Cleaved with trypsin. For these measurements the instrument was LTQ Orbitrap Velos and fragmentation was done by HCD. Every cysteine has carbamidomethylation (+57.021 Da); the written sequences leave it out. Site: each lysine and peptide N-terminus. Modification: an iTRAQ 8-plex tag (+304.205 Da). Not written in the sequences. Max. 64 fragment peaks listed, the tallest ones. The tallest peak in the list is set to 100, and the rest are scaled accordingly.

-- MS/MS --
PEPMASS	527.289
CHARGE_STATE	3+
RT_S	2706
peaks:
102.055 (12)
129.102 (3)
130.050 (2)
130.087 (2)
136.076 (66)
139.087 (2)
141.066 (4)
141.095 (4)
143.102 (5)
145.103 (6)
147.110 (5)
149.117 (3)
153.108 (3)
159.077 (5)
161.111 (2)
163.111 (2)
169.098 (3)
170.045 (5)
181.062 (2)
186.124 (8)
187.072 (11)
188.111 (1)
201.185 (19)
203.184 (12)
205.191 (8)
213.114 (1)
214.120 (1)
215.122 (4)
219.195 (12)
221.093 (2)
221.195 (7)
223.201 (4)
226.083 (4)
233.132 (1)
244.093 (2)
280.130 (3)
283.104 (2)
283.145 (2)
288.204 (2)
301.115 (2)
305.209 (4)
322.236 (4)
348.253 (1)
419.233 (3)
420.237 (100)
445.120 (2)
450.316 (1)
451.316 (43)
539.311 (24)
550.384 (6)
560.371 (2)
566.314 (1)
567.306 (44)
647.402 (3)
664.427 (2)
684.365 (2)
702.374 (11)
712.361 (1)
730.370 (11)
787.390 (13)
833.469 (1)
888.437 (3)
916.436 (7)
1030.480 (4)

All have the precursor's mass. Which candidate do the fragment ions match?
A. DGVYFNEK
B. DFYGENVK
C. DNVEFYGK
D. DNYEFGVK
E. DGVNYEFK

Candidate B.

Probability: 99%
Peak annotations: b1 (420.237), immonium Y (136.076), b2 (567.306), y1 (451.316), a2 (539.311), b4 (787.390), immonium E (102.055), int. GE (187.072), a3 (702.374), b3 (730.370), int. NV-CO (186.124), b5 (916.436), y2 (550.384), int. GE-CO (159.077), int. EN-H2O (226.083), intact tag (305.209), b6 (1030.480), a5 (888.437), y3-NH3 (647.402), int. GEN (301.115), int. YG (221.093), y3 (664.427), int. EN (244.093), int. GEN-H2O (283.104), y5-NH3 (833.469), b3-H2O (712.361), int. NV (214.120)